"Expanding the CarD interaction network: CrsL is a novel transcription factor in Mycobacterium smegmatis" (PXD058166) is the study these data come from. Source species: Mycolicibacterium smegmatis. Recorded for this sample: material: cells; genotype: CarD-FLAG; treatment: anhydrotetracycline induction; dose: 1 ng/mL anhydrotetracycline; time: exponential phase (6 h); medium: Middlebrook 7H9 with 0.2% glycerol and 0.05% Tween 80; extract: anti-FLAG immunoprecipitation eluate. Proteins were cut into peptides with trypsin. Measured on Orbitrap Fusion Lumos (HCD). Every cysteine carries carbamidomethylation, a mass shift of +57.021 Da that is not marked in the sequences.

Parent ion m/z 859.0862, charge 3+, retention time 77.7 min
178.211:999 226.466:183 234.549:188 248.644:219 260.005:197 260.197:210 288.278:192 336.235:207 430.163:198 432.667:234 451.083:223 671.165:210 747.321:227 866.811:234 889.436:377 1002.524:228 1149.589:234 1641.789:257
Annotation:
m/z 260.197: y_2 +IK
m/z 889.436: y_8
m/z 1002.524: y_9 +I
m/z 1149.589: y_10 +F
Suggested sequence: DM[+15.9949]TYAAPLFVTAEFINNNTGEIK [0.60]